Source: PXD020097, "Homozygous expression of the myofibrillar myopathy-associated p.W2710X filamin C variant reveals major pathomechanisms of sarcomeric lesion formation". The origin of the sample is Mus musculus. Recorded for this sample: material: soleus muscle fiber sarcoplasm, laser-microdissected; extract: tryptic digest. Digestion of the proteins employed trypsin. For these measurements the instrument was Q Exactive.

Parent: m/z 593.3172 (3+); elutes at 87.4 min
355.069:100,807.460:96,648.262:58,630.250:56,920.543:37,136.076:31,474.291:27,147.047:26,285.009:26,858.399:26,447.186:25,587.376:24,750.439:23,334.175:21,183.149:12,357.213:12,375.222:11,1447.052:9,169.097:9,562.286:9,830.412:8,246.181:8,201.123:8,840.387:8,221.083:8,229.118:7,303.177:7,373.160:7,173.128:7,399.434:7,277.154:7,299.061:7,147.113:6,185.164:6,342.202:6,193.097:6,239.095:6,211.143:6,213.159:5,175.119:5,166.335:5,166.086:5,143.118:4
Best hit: PAYDGGSPIIGYLVEVK 0.99
PTMs: none | Calculated monoisotopic mass: 1776.9298 Da | Mass error: -0.0 ppm | Bond coverage: 11 of 16 | Protein's organism: Mus musculus
Fragment assignments: y1 147.113, y2 246.181, y3 375.222, y4 474.291, y5 587.376, y6 750.439, y7 807.460, y8 920.543, b2 169.097, b4 447.186, b7 648.262, b9 858.399, y3-H2O 357.213, b7-H2O 630.250, b9-H2O 840.387, PI-CO internal 183.149, LV-CO internal 185.164, VE-CO internal 201.123, PI internal 211.143, LV internal 213.159, VE internal 229.118, YL internal 277.154, IGY internal 334.175, LVE internal 342.202, immonium Y 136.076